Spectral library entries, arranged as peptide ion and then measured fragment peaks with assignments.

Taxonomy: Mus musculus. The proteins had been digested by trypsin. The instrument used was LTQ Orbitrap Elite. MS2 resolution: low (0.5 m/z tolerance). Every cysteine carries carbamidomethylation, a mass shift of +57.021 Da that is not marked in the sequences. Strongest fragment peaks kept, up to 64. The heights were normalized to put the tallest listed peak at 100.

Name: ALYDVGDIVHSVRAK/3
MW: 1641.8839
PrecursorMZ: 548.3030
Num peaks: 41
157.14 1
177.21 1
185.01 4 b2
221.20 1
265.06 1
303.12 1
309.25 1
348.32 1
353.25 1
455.35 6
463.15 2
472.26 1
473.30 13 y4
487.06 11 y13³⁺
502.23 1
504.62 2
506.46 1
513.20 5
522.09 1
525.09 1
527.06 1
527.76 1
530.10 5
531.32 32
532.76 1
534.00 2
535.83 1
539.38 3
541.30 12 y10²⁺
542.08 2
562.26 2 b5
587.42 3
588.56 1
591.09 7 y11²⁺
648.53 21 y12²⁺
655.64 2
719.79 1
721.33 2
728.75 1
730.14 100 y13²⁺
731.12 2
How sure: 0.99